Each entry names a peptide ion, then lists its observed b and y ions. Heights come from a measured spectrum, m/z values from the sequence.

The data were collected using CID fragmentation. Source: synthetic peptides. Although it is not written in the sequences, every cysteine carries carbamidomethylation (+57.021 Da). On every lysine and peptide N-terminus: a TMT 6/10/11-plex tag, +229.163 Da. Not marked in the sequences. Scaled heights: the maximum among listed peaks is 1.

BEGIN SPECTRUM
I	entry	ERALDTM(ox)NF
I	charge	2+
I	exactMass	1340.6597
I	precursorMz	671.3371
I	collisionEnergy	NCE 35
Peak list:
280.13: 0.06 = y2
350.22: 0.03 = b4^2
359.21: 0.10 = b1
407.73: 1.00 = b5^2
427.16: 0.02 = y3
458.26: 0.08 = b6^2
515.31: 0.05 = b2
528.21: 0.12 = y4
531.78: 0.10 = b7^2
586.35: 0.03 = b3
588.80: 0.26 = b8^2
643.24: 0.02 = y5
699.44: 0.06 = b4
814.46: 0.55 = b5
827.36: 0.01 = y7
915.51: 0.04 = b6
983.46: 0.04 = y8
1062.55: 0.05 = b7
END SPECTRUM

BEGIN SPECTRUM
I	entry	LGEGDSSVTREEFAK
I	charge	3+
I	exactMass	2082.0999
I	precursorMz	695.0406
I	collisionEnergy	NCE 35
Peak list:
343.25: 0.14 = b1
376.28: 0.24 = y1
400.28: 0.05 = b2
447.31: 0.25 = y2
504.79: 0.03 = y6^2
529.32: 0.27 = b3
555.31: 0.07 = y7^2
586.34: 0.06 = b4
594.38: 0.58 = y3
604.85: 0.07 = y8^2
616.33: 0.19 = b10^2
648.36: 0.05 = y9^2
680.85: 0.18 = b11^2
701.37: 1.00 = b5
723.42: 0.24 = y4
745.37: 0.29 = b12^2
749.39: 0.03 = y11^2
777.90: 0.29 = y12^2
788.40: 0.05 = b6
818.90: 0.04 = b13^2
842.42: 0.07 = y13^2
852.47: 0.27 = y5
854.42: 0.08 = b14^2
870.93: 0.37 = y14^2
875.43: 0.10 = b7
974.50: 0.14 = b8
1008.57: 0.03 = y6
1075.55: 0.05 = b9
1208.68: 0.02 = y8
1382.75: 0.01 = y10
END SPECTRUM

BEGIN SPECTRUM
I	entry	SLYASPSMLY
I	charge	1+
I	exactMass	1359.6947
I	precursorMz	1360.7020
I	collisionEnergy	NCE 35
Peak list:
430.29: 0.08 = b2
593.35: 0.27 = b3
610.29: 0.03 = y5
664.39: 0.38 = b4
697.32: 0.02 = y6
751.42: 0.73 = b5
848.47: 0.01 = b6
931.42: 0.01 = y8
935.50: 0.17 = b7
1044.51: 0.02 = y9
1066.54: 0.48 = b8
1179.63: 1.00 = b9
END SPECTRUM

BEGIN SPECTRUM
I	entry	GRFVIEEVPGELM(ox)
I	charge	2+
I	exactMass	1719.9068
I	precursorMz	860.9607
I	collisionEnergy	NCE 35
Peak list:
530.80: 0.13 = b7^2
562.25: 0.53 = y5
580.34: 0.16 = b8^2
628.86: 0.08 = b9^2
657.37: 0.08 = b10^2
661.32: 0.08 = y6
689.43: 0.08 = b4
721.90: 0.63 = b11^2
778.44: 0.89 = b12^2
802.51: 0.08 = b5
931.56: 0.11 = b6
1060.60: 0.37 = b7
1131.56: 0.13 = y10
1159.67: 1.00 = b8
1313.74: 0.03 = b10
1442.78: 0.08 = b11
1555.87: 0.03 = b12
END SPECTRUM

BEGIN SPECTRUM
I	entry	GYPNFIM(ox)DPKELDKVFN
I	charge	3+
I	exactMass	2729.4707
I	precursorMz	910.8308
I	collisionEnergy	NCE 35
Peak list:
450.26: 0.04 = b2
661.35: 0.02 = b4
736.46: 0.09 = y4
774.46: 1.00 = y9^2
808.42: 0.03 = b5
819.44: 0.01 = b10^2
831.98: 0.01 = y10^2
851.48: 0.04 = y5
883.96: 0.54 = b11^2
921.50: 0.02 = b6
964.57: 0.01 = y6
998.02: 0.12 = b13^2
1093.61: 0.01 = y7
1141.12: 0.02 = y15^2
1183.57: 0.29 = b8
1280.62: 0.01 = b9
END SPECTRUM

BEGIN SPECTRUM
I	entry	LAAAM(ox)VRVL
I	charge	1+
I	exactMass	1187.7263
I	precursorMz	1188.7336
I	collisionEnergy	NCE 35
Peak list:
387.27: 0.02 = y3
414.29: 0.02 = b2
485.33: 0.05 = b3
486.34: 0.09 = y4
556.37: 0.09 = b4
703.40: 0.06 = b5
704.41: 0.01 = y6
775.45: 0.02 = y7
802.47: 0.09 = b6
846.49: 0.03 = y8
958.57: 0.27 = b7
1057.64: 1.00 = b8
END SPECTRUM

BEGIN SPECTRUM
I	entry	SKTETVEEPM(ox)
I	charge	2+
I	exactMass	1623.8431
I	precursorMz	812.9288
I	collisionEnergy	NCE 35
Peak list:
263.11: 0.12 = y2
503.30: 0.04 = b5^2
552.84: 0.08 = b6^2
617.36: 0.23 = b7^2
674.46: 0.02 = b2
681.88: 1.00 = b8^2
721.31: 0.01 = y6
730.41: 0.20 = b9^2
775.51: 0.01 = b3
904.55: 0.03 = b4
1005.60: 0.03 = b5
1104.67: 0.10 = b6
1233.71: 0.11 = b7
1362.75: 0.49 = b8
END SPECTRUM